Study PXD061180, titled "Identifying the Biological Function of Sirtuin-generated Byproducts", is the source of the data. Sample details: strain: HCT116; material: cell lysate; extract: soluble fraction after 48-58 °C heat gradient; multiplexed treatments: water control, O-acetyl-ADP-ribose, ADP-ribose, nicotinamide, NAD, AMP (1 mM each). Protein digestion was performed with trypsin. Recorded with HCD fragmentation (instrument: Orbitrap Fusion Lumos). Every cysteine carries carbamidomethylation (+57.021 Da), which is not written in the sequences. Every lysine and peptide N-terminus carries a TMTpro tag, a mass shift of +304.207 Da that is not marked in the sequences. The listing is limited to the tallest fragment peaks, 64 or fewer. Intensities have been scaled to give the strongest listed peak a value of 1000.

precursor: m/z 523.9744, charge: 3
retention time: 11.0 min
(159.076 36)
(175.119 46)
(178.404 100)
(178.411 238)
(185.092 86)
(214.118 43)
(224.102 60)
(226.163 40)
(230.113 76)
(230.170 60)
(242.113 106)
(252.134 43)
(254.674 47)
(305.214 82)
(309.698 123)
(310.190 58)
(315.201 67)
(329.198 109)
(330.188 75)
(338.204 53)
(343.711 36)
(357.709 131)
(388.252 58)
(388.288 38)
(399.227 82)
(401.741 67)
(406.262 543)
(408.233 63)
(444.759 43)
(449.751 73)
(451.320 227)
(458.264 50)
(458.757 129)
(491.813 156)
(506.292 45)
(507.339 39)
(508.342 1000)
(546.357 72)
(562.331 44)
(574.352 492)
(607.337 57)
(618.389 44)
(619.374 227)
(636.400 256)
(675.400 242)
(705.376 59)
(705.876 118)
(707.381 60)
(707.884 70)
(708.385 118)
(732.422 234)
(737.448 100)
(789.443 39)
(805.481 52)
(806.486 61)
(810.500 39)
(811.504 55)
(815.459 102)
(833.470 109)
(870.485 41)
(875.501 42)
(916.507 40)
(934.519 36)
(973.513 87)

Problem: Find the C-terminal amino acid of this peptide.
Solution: Lysine, symbol K.

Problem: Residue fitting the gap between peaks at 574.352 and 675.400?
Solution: With a residue mass of 101.048, threonine (T) matches the gap of 101.048.

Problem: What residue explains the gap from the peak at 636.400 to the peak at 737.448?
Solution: The separation is 101.048, consistent with threonine (T) at residue mass 101.048.

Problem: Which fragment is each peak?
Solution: 451.32 y1; 226.16 y1²⁺; 508.34 y2; 254.67 y2²⁺; 636.40 y3; 737.45 y4; 406.26 b1; 574.35 b3; 675.40 b4; 732.42 b5; 833.47 b6; 934.52 b7; 618.39 y3-H2O; 619.37 y3-NH3; 310.19 y3-NH3²⁺; 815.46 b6-H2O; 916.51 b7-H2O; 546.36 a3; 159.08 internal-TG; 230.11 internal-TQ; 305.21 intact tag

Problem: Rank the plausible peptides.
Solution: TPATGTTQGK
Probability: 0.99

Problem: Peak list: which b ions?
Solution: b1, b3, b4, b5, b6 and b7.